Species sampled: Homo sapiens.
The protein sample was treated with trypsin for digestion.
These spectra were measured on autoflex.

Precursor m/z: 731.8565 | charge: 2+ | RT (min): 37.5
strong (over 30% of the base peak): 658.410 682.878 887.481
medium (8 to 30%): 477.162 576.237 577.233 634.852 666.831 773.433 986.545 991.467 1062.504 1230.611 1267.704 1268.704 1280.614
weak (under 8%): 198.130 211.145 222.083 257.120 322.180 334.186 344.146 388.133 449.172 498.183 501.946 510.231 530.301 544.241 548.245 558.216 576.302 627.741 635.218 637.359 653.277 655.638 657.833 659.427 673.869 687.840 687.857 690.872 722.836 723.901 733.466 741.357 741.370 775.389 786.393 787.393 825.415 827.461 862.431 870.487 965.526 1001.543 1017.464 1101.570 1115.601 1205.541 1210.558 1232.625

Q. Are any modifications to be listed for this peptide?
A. Nope.

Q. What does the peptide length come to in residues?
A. It has 13 residues.

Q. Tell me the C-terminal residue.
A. Lysine, K.

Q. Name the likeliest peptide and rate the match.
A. MTDEVNDPSLTIK
P(correct): 0.99
Alternative assignments: none

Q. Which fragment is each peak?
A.
y6	658.410
y7	773.433
y8	887.481
y9	986.545
y10	1115.601
y11	1230.611
b4	477.162
b5	576.237
b5-H2O	558.216